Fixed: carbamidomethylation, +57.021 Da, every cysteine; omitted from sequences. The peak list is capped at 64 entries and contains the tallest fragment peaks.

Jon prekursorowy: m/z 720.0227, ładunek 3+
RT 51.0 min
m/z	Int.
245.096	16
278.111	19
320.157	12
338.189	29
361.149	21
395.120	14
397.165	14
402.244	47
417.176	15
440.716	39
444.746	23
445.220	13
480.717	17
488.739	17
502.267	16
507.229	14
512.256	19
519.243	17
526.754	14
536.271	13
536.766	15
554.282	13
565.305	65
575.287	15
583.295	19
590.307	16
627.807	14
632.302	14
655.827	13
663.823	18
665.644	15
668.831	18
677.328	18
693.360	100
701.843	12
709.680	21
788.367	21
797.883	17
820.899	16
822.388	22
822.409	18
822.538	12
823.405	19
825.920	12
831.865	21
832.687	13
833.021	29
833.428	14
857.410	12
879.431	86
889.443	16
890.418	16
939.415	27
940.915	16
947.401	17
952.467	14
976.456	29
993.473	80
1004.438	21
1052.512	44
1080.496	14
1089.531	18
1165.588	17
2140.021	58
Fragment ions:
m/z 402.244: y3
m/z 565.305: y4
m/z 693.360: y5
m/z 822.409: y6
m/z 879.431: y7
m/z 993.473: y8
m/z 663.823: y11 2+
m/z 889.443: b8
m/z 445.220: b8 2+
m/z 1052.512: b9
m/z 526.754: b9 2+
m/z 1165.588: b10
m/z 583.295: b10 2+
m/z 668.831: b12 2+
m/z 976.456: y8-NH3
m/z 1089.531: y9-NH3
m/z 502.267: b4-NH3
m/z 788.367: b14-H2O 2+
m/z 278.111: internal YN
Peptide call: IKYNPDTGYLNGEQYNIR, 99%
Mods: none
Theoretical neutral mass: 2157.0491 Da
Matched intensity: 45%
Bonds covered: 9 of 17
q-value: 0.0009
From protein: TonB-dependent Receptor Plug Domain (SAMN05444388_10978, A0A1M5S0F2)
Species: Flavobacterium johnsoniae
Peptide ends: one end was not made by the enzyme
Order not fixed by the main ion series: I1-T7, N16-R18

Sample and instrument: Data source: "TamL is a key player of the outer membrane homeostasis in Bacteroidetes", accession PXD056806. The sample comes from Flavobacterium johnsoniae. Sample details: medium: CYE medium. Protease for the digest: trypsin. For these measurements the instrument was timsTOF Pro.